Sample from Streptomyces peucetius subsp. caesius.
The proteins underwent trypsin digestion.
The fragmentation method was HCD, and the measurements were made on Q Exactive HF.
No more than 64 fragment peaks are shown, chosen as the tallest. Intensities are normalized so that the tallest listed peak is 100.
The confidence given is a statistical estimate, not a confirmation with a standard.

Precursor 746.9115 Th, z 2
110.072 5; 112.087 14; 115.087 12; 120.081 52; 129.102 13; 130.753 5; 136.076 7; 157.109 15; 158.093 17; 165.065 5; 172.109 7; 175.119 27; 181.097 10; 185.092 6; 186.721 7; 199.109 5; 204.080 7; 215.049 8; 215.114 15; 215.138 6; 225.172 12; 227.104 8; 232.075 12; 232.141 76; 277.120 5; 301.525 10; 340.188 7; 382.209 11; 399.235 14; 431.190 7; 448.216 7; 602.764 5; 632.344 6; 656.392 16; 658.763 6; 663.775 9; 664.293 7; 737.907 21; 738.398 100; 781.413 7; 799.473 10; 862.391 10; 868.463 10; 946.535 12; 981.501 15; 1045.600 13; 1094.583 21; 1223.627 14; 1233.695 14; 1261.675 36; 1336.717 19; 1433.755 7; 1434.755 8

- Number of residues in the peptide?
  Residues: 13.

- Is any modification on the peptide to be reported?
  No, none.

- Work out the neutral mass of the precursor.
  1491.808 Da; that is (m/z − 1.00728) times 2.

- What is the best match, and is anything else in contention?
  RLEILSSFVSEGR
Confidence in the match: 0.99

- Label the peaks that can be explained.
  y1 = 175.119; y2 = 232.141; y4 = 448.216; y9 = 981.501; y10 = 1094.583; y11 = 1223.627; y12 = 1336.717; b3 = 399.235; b7 = 799.473; b8 = 946.535; b9 = 1045.600; b11 = 1261.675; y1-H2O = 157.109; y1-NH3 = 158.093; y2-NH3 = 215.114; y4-NH3 = 431.190; b3-NH3 = 382.209; prec-H2O^2+ = 737.907; prec-NH3^2+ = 738.398; imm R-NH3 = 112.087; imm F = 120.081

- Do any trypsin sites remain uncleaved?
  1, on the C-terminal side of R1.

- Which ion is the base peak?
  The annotation at m/z 738.398 is prec-NH3^2+, which stands for the whole peptide after loss of ammonia.

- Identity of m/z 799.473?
  m/z 799.473 corresponds to b7, i.e. the first 7 residues (RLEILSS), charge 1+.